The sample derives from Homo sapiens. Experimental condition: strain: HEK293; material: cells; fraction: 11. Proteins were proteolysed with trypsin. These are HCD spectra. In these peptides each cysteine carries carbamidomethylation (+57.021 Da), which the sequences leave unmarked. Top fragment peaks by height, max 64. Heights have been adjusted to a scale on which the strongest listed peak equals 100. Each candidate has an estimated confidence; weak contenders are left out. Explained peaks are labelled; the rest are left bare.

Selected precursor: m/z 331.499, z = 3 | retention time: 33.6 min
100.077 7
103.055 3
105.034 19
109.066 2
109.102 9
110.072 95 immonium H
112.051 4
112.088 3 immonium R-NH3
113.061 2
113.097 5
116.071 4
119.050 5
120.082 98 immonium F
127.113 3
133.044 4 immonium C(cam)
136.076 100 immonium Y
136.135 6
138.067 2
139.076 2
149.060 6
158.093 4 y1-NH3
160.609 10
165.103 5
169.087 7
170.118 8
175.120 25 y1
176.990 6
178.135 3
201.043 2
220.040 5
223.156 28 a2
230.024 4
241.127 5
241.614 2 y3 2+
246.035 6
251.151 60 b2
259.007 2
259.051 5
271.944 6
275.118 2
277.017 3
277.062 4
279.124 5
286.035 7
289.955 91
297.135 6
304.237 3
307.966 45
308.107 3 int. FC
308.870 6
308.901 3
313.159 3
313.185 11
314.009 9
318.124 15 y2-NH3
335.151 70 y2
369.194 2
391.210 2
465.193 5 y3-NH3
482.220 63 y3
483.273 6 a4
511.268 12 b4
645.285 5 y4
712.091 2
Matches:
- HLPYFCR: 98%
PTMs: only the fixed ones
Molecular formula: C46H65N13O10S
Backbone bonds with an ion: 5 of 6
From protein: Riboflavin kinase (RFK, Q969G6)
Taxon: Homo sapiens
Precursor neutral mass: 991.475 Da
Residues the ladder does not order: H1-L2